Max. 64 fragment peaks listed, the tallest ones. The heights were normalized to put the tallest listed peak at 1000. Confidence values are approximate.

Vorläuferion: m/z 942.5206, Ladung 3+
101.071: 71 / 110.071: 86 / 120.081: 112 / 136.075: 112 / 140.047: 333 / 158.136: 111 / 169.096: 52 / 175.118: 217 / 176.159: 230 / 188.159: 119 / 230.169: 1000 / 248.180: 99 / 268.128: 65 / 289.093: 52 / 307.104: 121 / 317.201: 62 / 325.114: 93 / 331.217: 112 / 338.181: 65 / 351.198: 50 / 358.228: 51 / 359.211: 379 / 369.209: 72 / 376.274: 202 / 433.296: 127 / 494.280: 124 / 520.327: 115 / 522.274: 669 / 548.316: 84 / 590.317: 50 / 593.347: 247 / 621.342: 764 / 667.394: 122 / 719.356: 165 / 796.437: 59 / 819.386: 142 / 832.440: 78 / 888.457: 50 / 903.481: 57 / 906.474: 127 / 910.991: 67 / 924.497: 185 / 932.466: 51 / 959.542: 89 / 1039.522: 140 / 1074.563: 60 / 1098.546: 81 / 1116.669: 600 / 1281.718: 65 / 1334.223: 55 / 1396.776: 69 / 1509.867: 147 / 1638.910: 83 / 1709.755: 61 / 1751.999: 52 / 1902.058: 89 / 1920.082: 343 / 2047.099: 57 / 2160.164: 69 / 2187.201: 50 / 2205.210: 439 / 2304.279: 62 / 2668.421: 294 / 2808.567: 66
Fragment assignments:
y1 376.274
y2 433.296
y3 520.327
y4 667.394
y5 796.437
y6 924.497
y7 1039.522
y8 1396.776
y9 1509.867
y10 1638.910
y11 1751.999
y13 1920.082
y16 2205.210
y17 2304.279
b1 359.211
b2 522.274
b3 621.342
b6 906.474
b8 1074.563
b13 1902.058
y16-H2O 2187.201
b6-H2O 888.457
a1 331.217
a2 494.280
a3 593.347
PA internal 169.096
immonium Q 101.071
immonium F 120.081
immonium Y 136.075
tag ion 230.169
Likeliest peptide: [+229.1629]-EYVPSTPAIEIK[+229.1629]DQEFSGK[+229.1629] (99%)
Elemental formula: C120[13C]12H208N25[15N]3O39
Theoretical neutral mass: 2824.5467 Da
Precursor error: -2.4 ppm
Matched intensity: 61%
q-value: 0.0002
Protein's organism: Nematostella vectensis
Precursor neutral mass: 2824.540 Da
Order not shown by the fragments: P4-T6, P7-A8

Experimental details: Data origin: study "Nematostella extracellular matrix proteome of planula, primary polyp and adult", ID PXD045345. Organism: Nematostella vectensis. Recorded for this sample: material: decellularized mesoglea (extracellular matrix). The peptides come from proteins digested with trypsin. Tandem mass spectra were obtained on Q Exactive.